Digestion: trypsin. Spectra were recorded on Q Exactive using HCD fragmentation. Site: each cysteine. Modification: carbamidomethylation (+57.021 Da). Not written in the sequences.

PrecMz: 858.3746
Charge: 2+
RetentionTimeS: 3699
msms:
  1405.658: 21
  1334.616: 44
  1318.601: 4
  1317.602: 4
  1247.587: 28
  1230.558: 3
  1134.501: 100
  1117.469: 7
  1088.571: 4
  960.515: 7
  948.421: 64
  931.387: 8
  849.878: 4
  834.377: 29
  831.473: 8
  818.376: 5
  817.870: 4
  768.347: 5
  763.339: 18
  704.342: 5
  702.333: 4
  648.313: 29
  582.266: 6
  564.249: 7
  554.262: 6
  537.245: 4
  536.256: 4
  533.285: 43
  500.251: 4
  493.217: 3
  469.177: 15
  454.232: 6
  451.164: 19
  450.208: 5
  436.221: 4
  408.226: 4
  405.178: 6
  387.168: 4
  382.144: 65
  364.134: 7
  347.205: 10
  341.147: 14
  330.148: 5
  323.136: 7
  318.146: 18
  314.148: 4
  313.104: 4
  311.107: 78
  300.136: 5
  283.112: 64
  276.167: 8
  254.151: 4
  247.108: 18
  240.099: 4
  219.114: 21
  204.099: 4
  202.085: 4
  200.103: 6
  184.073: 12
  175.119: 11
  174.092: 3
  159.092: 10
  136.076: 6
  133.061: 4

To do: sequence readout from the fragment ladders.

The precursor sits at m/z 858.3746 with charge 2+, so the neutral mass is 1714.735 Da.

Starting from water plus a proton (19.018), the y series reads from the C-terminus:
y1 175.119: +156.101 = R
y2 276.167: +101.048 = T
y3 347.205: +71.038 = A
y4 533.285: +186.080 = W
y5 648.313: +115.028 = D
y6 763.339: +115.026 = D
y7 834.377: +71.038 = A
y8 948.421: +114.044 = N
y9 1134.501: +186.080 = W
y10 1247.587: +113.086 = L/I
y11 1334.616: +87.029 = S
y12 1405.658: +71.042 = A
Taking the last y ion from MH+ leaves 310.08 = maybe M(+15.99) + Y; order not shown

b ions, from the N-terminus, starting at a proton (1.007):
b2 311.107: +310.100 = maybe M(+15.99) + Y; order not shown
b3 382.144: +71.037 = A
b4 469.177: +87.033 = S
b5 582.266: +113.089 = L/I
b6 768.347: +186.081 = W

These steps get as far as <gap 310.100>ASLWNADDWATR, leaving the gaps open. L stands for leucine or isoleucine, which have the same mass.

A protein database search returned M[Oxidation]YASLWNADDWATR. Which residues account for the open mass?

310.100: M[Oxidation]Y, 310.099 by calculation
Its calculated mass is 1714.741 Da, and the precursor gives 1714.735.

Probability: 99%
Assignments: 136.076 = immonium Y; 159.092 = immonium W; 175.119 = y1; 247.108 = b2-64; 276.167 = y2; 283.112 = a2; 311.107 = b2; 318.146 = b3-64; 347.205 = y3; 364.134 = b3-18; 382.144 = b3; 405.178 = b4-64; 451.164 = b4-18; 469.177 = b4; 533.285 = y4; 564.249 = b5-18; 582.266 = b5; 648.313 = y5; 704.342 = b6-64; 763.339 = y6; 768.347 = b6; 834.377 = y7; 931.387 = y8-17; 948.421 = y8; 1117.469 = y9-17; 1134.501 = y9; 1230.558 = y10-17; 1247.587 = y10; 1317.602 = y11-17; 1318.601 = y11-17 iso1; 1334.616 = y11; 1405.658 = y12